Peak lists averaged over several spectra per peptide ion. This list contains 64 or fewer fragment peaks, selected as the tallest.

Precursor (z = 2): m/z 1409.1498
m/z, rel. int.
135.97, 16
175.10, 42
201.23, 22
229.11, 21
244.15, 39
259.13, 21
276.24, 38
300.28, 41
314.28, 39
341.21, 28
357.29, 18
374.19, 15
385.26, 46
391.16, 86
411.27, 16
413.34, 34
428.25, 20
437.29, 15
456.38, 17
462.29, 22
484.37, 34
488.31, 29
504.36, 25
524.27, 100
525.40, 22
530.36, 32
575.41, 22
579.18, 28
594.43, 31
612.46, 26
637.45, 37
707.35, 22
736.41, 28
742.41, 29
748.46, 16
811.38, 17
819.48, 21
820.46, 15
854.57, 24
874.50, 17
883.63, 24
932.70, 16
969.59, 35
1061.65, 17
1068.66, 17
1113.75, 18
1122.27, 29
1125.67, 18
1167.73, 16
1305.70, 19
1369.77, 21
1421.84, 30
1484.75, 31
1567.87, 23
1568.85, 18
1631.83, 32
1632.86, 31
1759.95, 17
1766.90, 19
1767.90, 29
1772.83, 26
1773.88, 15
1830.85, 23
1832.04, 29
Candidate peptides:
* FQDLAPTDVAQFDEDEIM[Oxidation]VISFDR, high, 99%
Modified residues: oxidation on M18 | Chemical formula: C124H185N29O44S | Calculated monoisotopic mass: 2816.2851 Da | Bond coverage: 16 of 23
Peak identities: 175.10 = y1; 259.13 = b2-NH3; 276.24 = b2; 374.19 = b3-NH3; 391.16 = b3; 437.29 = y3; 504.36 = b4; 524.27 = y4; 525.40 = y4 isotope; 575.41 = b5; 637.45 = y5; 736.41 = y6; 883.63 = y7; 969.59 = b9-H2O; 1122.27 = y19++; 1125.67 = y9; 1305.70 = a12; 1369.77 = y11; 1484.75 = y12; 1631.83 = y13; 1632.86 = y13 isotope; 1759.95 = y14; 1830.85 = y15; 1832.04 = y15 isotope

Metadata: The sample analysed here came from Zea mays. Fragmentation = HCD. Low-resolution MS/MS; allow 0.5 m/z on fragment masses.